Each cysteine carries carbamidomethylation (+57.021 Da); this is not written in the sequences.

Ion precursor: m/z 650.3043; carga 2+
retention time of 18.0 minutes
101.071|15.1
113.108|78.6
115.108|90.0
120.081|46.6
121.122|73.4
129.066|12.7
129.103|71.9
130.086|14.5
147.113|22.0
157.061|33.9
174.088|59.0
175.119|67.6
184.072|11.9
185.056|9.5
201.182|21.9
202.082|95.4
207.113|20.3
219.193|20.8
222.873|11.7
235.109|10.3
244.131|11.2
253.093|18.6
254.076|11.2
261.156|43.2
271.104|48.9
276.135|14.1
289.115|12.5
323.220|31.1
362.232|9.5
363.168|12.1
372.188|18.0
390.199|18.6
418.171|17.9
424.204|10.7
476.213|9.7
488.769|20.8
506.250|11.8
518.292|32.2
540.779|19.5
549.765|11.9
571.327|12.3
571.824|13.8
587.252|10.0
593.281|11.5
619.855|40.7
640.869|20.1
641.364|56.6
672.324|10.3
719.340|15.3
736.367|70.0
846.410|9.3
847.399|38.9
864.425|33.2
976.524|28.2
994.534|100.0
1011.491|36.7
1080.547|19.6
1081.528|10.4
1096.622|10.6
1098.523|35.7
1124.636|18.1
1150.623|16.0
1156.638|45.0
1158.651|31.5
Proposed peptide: NSSFQSMKENK
Chance of being right: 99%
Modified residues: none | Explained intensity: 48% | Organism: Homo sapiens | Neutral mass: 1298.594 Da
Peak labels: 101.071 imm Q; 120.081 imm F; 129.103 y1-H2O; 130.086 y1-NH3; 147.113 y1; 174.088 a2; 184.072 b2-H2O; 185.056 b2-NH3; 202.082 b2; 207.113 int. SF-CO; 235.109 int. SF; 244.131 y2-NH3; 261.156 y2; 271.104 b3-H2O; 276.135 int. FQ; 289.115 b3; 363.168 int. SFQ; 372.188 y3-H2O; 390.199 y3; 418.171 b4-H2O; 424.204 y7-NH3^2+; 506.250 y8^2+; 518.292 y4; 549.765 y9^2+; 593.281 y10^2+; 719.340 y6-NH3; 736.367 y6; 846.410 y7-H2O; 847.399 y7-NH3; 864.425 y7; 1011.491 y8; 1098.523 y9

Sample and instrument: Species: Homo sapiens. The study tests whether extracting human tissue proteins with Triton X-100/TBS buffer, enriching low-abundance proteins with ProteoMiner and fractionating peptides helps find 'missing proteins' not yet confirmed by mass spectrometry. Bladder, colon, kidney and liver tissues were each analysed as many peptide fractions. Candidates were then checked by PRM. Experimental condition: material: liver tissue; method: LC-MS/MS, Q Exactive HF. Digestion: trypsin. Fragmentation = HCD.